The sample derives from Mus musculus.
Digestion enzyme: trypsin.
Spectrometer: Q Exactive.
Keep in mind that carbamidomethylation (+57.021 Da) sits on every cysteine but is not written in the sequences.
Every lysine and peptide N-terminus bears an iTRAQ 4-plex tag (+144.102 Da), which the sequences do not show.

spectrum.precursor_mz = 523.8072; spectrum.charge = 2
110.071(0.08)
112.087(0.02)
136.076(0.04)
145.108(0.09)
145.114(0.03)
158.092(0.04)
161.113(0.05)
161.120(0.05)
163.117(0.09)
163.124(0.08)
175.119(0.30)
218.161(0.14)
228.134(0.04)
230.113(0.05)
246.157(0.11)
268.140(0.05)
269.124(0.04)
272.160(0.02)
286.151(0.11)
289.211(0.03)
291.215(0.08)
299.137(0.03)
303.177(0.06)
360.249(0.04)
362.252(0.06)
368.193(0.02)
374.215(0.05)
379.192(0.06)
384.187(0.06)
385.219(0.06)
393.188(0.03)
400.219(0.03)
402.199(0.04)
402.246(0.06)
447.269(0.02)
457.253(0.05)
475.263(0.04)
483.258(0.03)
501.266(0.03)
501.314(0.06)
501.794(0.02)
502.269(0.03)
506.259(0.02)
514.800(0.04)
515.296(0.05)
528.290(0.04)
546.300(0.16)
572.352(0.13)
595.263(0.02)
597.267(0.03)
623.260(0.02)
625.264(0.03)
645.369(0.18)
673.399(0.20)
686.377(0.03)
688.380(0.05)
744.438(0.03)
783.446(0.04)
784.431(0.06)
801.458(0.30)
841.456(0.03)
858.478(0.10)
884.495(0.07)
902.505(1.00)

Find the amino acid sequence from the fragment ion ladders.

The precursor ion (m/z 523.8072, charge 2+) has a neutral mass of 1045.600 Da.

y series, C-terminal residue first, counted from water plus a proton (19.018):
y1 175.119: +156.101 = R
y2 303.177: +128.058 = Q
y3 402.246: +99.069 = V
y4 501.314: +99.068 = V
y5 572.352: +71.038 = A
y6 673.399: +101.047 = T
y7 801.458: +128.059 = Q
From the final y ion to the full peptide (MH+): 245.15 = T with the terminal +144.10

The b ladder begins at 1.007 (a proton) and is read from the N-terminus:
b1 246.157: +245.150 = T with the terminal +144.10
b2 374.215: +128.058 = Q
b3 475.263: +101.048 = T
b4 546.300: +71.037 = A
b5 645.369: +99.069 = V
b6 744.438: +99.069 = V
Spacing between the final b ion and MH+ minus water: 284.16 = possibly Q + R

The peptide matched here is TQTAVVQR; its mass is calculated as 1045.600 Da.

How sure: very high, 99%
Assigned peaks: 112.087 is immonium R-17; 145.108 is intact tag; 158.092 is y(1)-17; 175.119 is y(1); 218.161 is a(1); 228.134 is internal-VQ; 230.113 is internal-QT; 246.157 is b(1); 272.160 is internal-TAV; 286.151 is y(2)-17; 303.177 is y(2); 374.215 is b(2); 385.219 is y(3)-17; 400.219 is internal-QTAV; 402.246 is y(3); 447.269 is a(3); 457.253 is b(3)-18; 475.263 is b(3); 501.314 is y(4); 514.800 is parent-18^2; 515.296 is parent-17^2; 528.290 is b(4)-18; 546.300 is b(4); 572.352 is y(5); 645.369 is b(5); 673.399 is y(6); 744.438 is b(6); 783.446 is y(7)-18; 784.431 is y(7)-17; 801.458 is y(7)